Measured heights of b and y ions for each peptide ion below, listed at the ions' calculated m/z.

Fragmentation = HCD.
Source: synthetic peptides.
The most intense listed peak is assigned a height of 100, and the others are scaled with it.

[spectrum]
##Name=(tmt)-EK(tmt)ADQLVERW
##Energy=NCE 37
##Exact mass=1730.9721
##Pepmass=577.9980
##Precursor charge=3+
ProductMz, Relative, Annotation
205.097, 12, y1
358.739, 4, b2++
359.213, 17, b1
361.198, 17, y2
394.258, 8, b3++
451.771, 100, b4++
490.241, 4, y3
515.800, 67, b5++
572.342, 92, b6++
589.309, 8, y4
621.877, 33, b7++
686.398, 38, b8++
687.391, 21, y9++
702.393, 8, y5
830.452, 58, y6
945.479, 8, y7
1016.516, 4, y8
1030.593, 4, b5

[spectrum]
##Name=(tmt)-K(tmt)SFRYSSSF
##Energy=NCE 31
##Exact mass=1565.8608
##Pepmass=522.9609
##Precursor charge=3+
ProductMz, Relative, Annotation
166.086, 100, y1
253.118, 52, y2
294.218, 17, b1++
337.734, 10, b2++
411.268, 12, b3++
489.318, 13, b4++
614.366, 12, b6++
657.882, 29, b7++
701.398, 44, b8++
746.347, 6, y6
893.415, 7, y7
980.447, 27, y8

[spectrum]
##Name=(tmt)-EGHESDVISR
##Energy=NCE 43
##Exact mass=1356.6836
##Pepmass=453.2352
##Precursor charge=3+
ProductMz, Relative, Annotation
175.119, 76, y1
262.151, 17, y2
277.150, 29, b3++
341.672, 9, b4++
359.213, 41, b1
375.235, 19, y3
385.188, 7, b5++
416.234, 100, b2
442.701, 15, b6++
474.303, 34, y4
553.293, 25, b3
589.330, 11, y5
676.362, 18, y6
805.405, 6, y7
884.395, 2, b6

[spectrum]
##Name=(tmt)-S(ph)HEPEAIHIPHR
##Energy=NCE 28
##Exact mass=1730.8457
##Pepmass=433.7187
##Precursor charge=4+
ProductMz, Relative, Annotation
175.119, 19, y1
205.119, 12, y3++
261.661, 2, y4++
267.617, 11, b2++
312.178, 4, y2
330.190, 2, y5++
332.139, 10, b3++
357.202, 9, y9+++
404.187, 9, b8+++
409.231, 100, y3
422.251, 6, y7++
445.186, 5, b5++
480.705, 28, b6++
486.772, 3, y8++
522.315, 10, y4
534.227, 3, b2
535.299, 23, y9++
537.247, 6, b7++
605.776, 10, b8++
659.374, 9, y5
663.270, 9, b3
960.403, 3, b6
1073.487, 8, b7

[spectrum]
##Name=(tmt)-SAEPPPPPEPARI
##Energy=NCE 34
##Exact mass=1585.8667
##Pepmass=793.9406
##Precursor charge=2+
ProductMz, Relative, Annotation
317.202, 17, b1
388.239, 22, b2
390.224, 4, y7++
438.751, 10, y8++
456.293, 21, y4
487.277, 8, y9++
517.282, 100, b3
535.803, 8, y10++
614.335, 23, b4
711.387, 6, b5
728.393, 12, b12++
779.441, 8, y7
876.494, 16, y8
973.547, 17, y9
1070.599, 90, y10
1131.588, 11, b9
1199.642, 6, y11
1270.679, 6, y12

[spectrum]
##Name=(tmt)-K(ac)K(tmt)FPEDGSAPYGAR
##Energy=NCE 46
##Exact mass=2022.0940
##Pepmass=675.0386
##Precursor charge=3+
ProductMz, Relative, Annotation
175.119, 81, y1
200.642, 2, b1++
246.156, 8, y2
282.150, 2, y5++
303.178, 14, y3
361.185, 11, y7++
379.270, 31, b2++
400.276, 76, b1
452.805, 29, b3++
466.241, 8, y4
563.294, 35, y5
565.852, 13, b5++
623.366, 34, b6++
634.331, 13, y6
651.877, 22, b7++
695.393, 21, b8++
721.363, 4, y7
730.911, 5, b9++
757.534, 9, b2
778.384, 100, y8
893.411, 14, y9
904.602, 4, b3
1022.454, 4, y10
1119.506, 18, y11
1266.575, 4, y12

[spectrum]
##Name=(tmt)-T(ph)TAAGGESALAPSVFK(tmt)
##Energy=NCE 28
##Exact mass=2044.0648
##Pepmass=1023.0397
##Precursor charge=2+
ProductMz, Relative, Annotation
376.276, 45, y1
411.184, 35, b1
512.232, 7, b2
523.344, 33, y2
583.269, 16, b3
622.413, 7, y3
654.306, 21, b4
711.328, 9, b5
768.349, 4, b6
806.497, 100, y5
877.534, 37, y6
984.424, 4, b8
990.619, 13, y7
1055.461, 5, b9
1061.656, 10, y8
1148.688, 15, y9
1168.545, 17, b10
1239.582, 29, b11
1277.730, 4, y10
1334.752, 7, y11
1391.773, 10, y12
1462.810, 10, y13
1533.847, 5, y14
1634.895, 10, y15

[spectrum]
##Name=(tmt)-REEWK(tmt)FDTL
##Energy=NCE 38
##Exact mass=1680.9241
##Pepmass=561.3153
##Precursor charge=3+
ProductMz, Relative, Annotation
132.102, 29, y1
193.639, 29, b1++
233.150, 57, y2
258.161, 29, b2++
322.682, 100, b3++
386.271, 14, b1
594.351, 29, b5++
648.837, 29, y8++
725.398, 43, b7++

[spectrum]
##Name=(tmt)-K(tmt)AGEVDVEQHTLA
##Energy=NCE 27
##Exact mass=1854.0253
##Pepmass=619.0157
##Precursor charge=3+
ProductMz, Relative, Annotation
304.187, 2, y3
329.736, 2, b2++
422.768, 6, b4++
441.246, 8, y4
472.302, 2, b5++
529.816, 38, b6++
569.304, 6, y5
579.350, 15, b7++
643.871, 49, b8++
707.901, 100, b9++
776.430, 11, b10++
797.415, 2, y7
1414.794, 4, b9

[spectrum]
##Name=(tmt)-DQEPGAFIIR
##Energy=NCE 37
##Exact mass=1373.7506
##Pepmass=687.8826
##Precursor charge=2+
ProductMz, Relative, Annotation
175.119, 96, y1
288.203, 11, y2
345.197, 76, b1
401.287, 6, y3
473.256, 36, b2
548.355, 6, y4
602.298, 83, b3
619.393, 4, y5
676.414, 5, y6
699.351, 4, b4
756.373, 23, b5
773.467, 100, y7
827.410, 67, b6
902.509, 10, y8
974.478, 56, b7
1030.568, 40, y9
1087.562, 19, b8
1200.646, 9, b9

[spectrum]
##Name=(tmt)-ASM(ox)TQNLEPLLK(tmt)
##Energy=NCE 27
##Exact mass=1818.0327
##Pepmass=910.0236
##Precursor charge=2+
ProductMz, Relative, Annotation
301.207, 16, b1
376.276, 53, y1
388.239, 8, b2
489.360, 17, y2
535.275, 7, b3
602.444, 3, y3
636.322, 7, b4
699.497, 100, y4
764.381, 9, b5
828.539, 28, y5
941.623, 9, y6
991.508, 13, b7
1055.666, 12, y7
1120.551, 49, b8
1183.725, 5, y8
1330.687, 7, b10
1443.771, 11, b11
1518.840, 6, y11

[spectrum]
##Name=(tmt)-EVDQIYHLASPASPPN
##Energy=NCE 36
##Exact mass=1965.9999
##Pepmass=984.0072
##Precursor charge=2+
ProductMz, Relative, Annotation
133.061, 6, y1
230.114, 38, y2
327.166, 100, y3
359.213, 5, b1
414.198, 7, y4
458.281, 3, b2
573.308, 19, b3
582.288, 5, y6
614.332, 19, b8++
649.851, 16, b9++
669.320, 1, y7
693.367, 13, b10++
701.367, 23, b4
741.893, 2, b11++
777.412, 2, b12++
814.451, 32, b5
977.514, 37, b6
1114.573, 15, b7
1227.657, 6, b8
1298.694, 5, b9
1385.726, 2, b10

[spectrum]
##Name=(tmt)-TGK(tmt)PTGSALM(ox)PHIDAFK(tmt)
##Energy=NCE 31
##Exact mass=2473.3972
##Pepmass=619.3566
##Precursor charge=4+
ProductMz, Relative, Annotation
331.218, 2, b1
373.252, 11, b3++
376.276, 30, y1
472.302, 3, b5++
480.279, 5, y6++
523.344, 21, y2
528.806, 26, y7++
544.329, 6, b7++
551.645, 33, b12+++
579.848, 25, b8++
589.339, 19, b13+++
594.381, 34, y3
627.682, 31, b14+++
636.390, 50, b9++
651.361, 17, b15+++
694.384, 5, y10++
700.383, 3, b16+++
709.408, 100, y4
709.908, 76, b10++
822.492, 47, y5
826.963, 4, b12++
865.461, 4, y14++
959.551, 7, y6
1056.604, 12, y7